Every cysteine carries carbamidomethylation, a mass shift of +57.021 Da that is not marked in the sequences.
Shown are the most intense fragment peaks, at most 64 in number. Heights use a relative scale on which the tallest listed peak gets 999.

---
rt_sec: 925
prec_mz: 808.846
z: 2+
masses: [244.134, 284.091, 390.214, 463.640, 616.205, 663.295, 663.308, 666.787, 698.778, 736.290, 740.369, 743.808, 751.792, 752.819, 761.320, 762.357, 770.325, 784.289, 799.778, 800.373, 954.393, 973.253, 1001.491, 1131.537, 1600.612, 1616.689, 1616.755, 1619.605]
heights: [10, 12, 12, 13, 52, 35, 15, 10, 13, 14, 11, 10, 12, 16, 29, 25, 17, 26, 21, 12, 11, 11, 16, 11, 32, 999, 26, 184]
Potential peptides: {"DKY[Phospho]EPAAVSEQGDK": "90%"}
Formula: C65H102N17O29P
Calculated mass: 1615.6767 Da
Intensity explained: 71%
Cleavages seen: 5 of 13
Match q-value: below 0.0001
From protein: Sodium/potassium-transporting ATPase subunit alpha-1 (ATP1A1, P05023)
Position in protein: 8-21
Observed mass: 1615.677 Da
Fragment matches: y(6) (663.295); y(7) (762.357); y(10) (1001.491); b(2) (244.134); b(4) (616.205); b(6) (784.289); b(8) (954.393); precursor (1616.689)

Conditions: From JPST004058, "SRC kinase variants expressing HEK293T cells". Source organism: Homo sapiens. The sample: strain: HEK293T; material: cell lysate; extract: TiO2 phosphopeptide enrichment. Protease used: trypsin.